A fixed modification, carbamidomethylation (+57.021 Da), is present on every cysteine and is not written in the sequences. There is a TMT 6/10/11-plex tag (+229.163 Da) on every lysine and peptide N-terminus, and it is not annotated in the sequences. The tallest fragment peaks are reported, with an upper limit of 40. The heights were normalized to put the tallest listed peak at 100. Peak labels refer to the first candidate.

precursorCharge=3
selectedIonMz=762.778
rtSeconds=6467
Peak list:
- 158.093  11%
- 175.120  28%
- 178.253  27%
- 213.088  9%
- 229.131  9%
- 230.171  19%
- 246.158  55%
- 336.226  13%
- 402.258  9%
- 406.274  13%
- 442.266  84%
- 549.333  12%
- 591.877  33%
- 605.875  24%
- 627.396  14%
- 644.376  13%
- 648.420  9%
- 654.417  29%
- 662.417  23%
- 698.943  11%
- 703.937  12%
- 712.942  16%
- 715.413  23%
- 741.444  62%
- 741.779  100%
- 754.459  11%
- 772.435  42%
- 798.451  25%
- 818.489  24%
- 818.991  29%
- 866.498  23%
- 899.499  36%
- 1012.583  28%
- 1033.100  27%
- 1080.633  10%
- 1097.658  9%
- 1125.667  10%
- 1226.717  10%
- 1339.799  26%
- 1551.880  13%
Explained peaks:
y1 +R	175.120
y2 +A	246.158
y6	644.376
y7 +A	715.413
b2 +AT	402.258
b4 2+ +LR	336.226
b6 2+ +PD	442.266
b8 +LT	1097.658
b8 2+	549.333
b9 2+ +I	605.875
b10 2+ +L	662.417
b11 2+ +T	712.942
y1-NH3	158.093
y2-NH3	229.131
y8-CH4SO	798.451
y9-CH4SO	899.499
y11-CH4SO	1125.667
y12-CH4SO	1226.717
y13-CH4SO	1339.799
y15-CH4SO	1551.880
b4-NH3	654.417
b6-NH3	866.498
b8-NH3	1080.633
b11-H2O 2+	703.937
b17-NH3 2+	1012.583
precursor-CH4SO 3+	741.444
internal PD	213.088
intact tag	230.171
precursor-CH4SO 3+ isotope	741.779
ID: ATLRPDLTILTM(ox)AGVLEAR
Probability: 0.99
Next best: none found
Modifications: oxidation on M12 | Elemental formula: C97[13C]4H177N26[15N]O30S | Share of listed intensity explained: 76% | Neutral mass: 2285.312 Da

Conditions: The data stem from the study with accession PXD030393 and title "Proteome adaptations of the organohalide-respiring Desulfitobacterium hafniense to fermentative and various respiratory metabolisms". Sample species: Desulfitobacterium hafniense DCB-2. Sample conditions: strain: DCB-2; material: cells; extract: OFF-Gel peptide fraction; fraction: 07. Enzymatic digestion was performed using trypsin. Instrument: Orbitrap Fusion Lumos; fragmentation: HCD.